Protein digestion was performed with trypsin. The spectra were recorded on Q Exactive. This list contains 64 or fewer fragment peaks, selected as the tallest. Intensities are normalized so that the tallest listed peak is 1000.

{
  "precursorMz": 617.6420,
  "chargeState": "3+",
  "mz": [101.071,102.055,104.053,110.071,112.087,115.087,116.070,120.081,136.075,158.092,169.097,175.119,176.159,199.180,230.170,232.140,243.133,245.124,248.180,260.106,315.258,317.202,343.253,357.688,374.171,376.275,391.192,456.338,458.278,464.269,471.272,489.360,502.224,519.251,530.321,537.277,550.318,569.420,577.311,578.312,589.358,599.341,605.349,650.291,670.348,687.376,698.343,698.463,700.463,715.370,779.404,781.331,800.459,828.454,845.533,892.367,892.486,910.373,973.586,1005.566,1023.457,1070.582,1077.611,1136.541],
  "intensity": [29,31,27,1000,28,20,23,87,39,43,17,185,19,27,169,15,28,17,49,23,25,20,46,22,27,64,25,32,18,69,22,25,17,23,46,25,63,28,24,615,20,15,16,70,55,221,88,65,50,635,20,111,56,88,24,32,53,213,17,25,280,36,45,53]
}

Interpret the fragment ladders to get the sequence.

In neutral form, the 3+ precursor at m/z 617.6420 has a mass of 1849.904 Da.

y ions in order from the C-terminus, measured from water plus a proton (19.018):
y1 175.119: +156.101 = R
y3 391.192: +216.073 = a gap that may be D + T, or E + S (this step gives no order)
y4 519.251: +128.059 = Q
y5 650.291: +131.040 = M
y6 781.331: +131.040 = M
y7 910.373: +129.042 = E
y8 1023.457: +113.084 = L/I
y9 1136.541: +113.084 = L/I
Last y -> MH+ (whole peptide): 714.37 = a gap of unknown composition

b ladder as read from the N-terminus, with a proton (1.007) as the base:
b1 317.202: +316.195 = S with the terminal +229.16
b2 464.269: +147.067 = F
b3 578.312: +114.043 = N
b4 715.370: +137.058 = H
b5 828.454: +113.084 = L/I
b7 1070.582: +242.128 = a gap that may be E + L/I (this step gives no order)

Putting the steps together: (tmt)-SFNHLLEMMQ[216.073]R. This is not a full sequence. Any L could be I.

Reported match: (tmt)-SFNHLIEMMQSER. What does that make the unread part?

SE weighs 216.075, for the gap of 216.073.
Total: 1849.902 Da calculated, 1849.904 Da from the precursor.

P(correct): 0.99
Annotated peaks: {"110.07": "imm(H)", "715.37": "b4", "578.31": "b3", "1023.46": "y8", "687.38": "a4", "910.37": "y7", "175.12": "y1", "230.17": "cleaved tag", "781.33": "y6", "698.34": "b4-NH3", "828.45": "b5", "120.08": "imm(F)", "650.29": "y5", "464.27": "b2", "550.32": "a3", "800.46": "a5", "1136.54": "y9", "158.09": "y1-NH3", "1070.58": "b7", "892.37": "y7-H2O", "102.06": "imm(E)", "101.07": "imm(Q)", "243.13": "int(IE)", "112.09": "imm(R-NH3)", "104.05": "imm(M)", "374.17": "int(IEM)", "391.19": "y3", "519.25": "y4", "260.11": "int(MQ)", "471.27": "b6²⁺", "317.20": "b1", "502.22": "y4-NH3"}